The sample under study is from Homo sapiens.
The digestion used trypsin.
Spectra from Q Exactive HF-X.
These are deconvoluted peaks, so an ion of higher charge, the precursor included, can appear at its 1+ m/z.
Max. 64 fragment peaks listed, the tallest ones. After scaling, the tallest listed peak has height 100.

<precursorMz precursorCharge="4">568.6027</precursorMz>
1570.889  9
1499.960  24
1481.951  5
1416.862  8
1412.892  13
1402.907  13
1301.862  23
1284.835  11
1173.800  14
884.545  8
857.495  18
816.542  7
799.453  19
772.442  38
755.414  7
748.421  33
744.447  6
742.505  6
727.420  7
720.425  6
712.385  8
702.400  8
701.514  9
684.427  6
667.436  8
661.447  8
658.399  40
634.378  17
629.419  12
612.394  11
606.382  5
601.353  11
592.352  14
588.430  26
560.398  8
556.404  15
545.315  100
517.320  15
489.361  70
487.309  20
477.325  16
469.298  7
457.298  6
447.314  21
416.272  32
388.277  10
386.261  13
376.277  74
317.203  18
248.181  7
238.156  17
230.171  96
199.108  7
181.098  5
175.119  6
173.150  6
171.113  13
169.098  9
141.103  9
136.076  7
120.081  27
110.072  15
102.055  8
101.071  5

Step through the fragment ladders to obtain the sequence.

Precursor m/z = 568.6027, charge = 4+, neutral mass = 2270.382 Da.

y series, read from the C-terminus, starting from water plus a proton (19.018):
y1 376.277: +357.259 = K(+229.16)
y2 489.361: +113.084 = L/I
y3 588.430: +99.069 = V
y4 701.514: +113.084 = L/I
y5 816.542: +115.028 = D
y6 1173.800: +357.258 = K(+229.16)
y7 1301.862: +128.062 = Q
y8 1402.907: +101.045 = T
y9 1499.960: +97.053 = P
End of the y ladder to MH+: 771.43 = a stretch of undetermined residues

In the b series, reading runs from the N-terminus and begins at a proton (1.007):
b1 317.203: +316.196 = S with the terminal +229.16
b2 416.272: +99.069 = V
b3 545.315: +129.043 = E
b4 658.399: +113.084 = L/I
b5 772.442: +114.043 = N
b(n) 1570.889: +798.447 = a stretch of undetermined residues

The match is [TMT6plex]-SVELNPTQK[TMT6plex]DLVLK[TMT6plex] (calculated mass 2270.382 Da). These steps cannot tell L from I.

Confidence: 99%
Explained peaks: 101.071 is imm Q, 102.055 is imm E, 171.113 is int(PT-CO), 181.098 is int(PT-H2O), 199.108 is int(PT), 230.171 is intact tag, 317.203 is b1, 376.277 is y1, 388.277 is a2, 416.272 is b2, 489.361 is y2, 517.320 is a3, 545.315 is b3, 588.430 is y3, 601.353 is int(QK[TMT6plex]D), 658.399 is b4, 684.427 is int(PTQK[TMT6plex]), 701.514 is y4, 702.400 is int(TQK[TMT6plex]D), 744.447 is a5, 755.414 is b5-NH3, 772.442 is b5, 799.453 is int(PTQK[TMT6plex]D), 816.542 is y5, 1173.800 is y6, 1284.835 is y7-NH3, 1301.862 is y7, 1402.907 is y8, 1481.951 is y9-H2O, 1499.960 is y9, 1570.889 is b10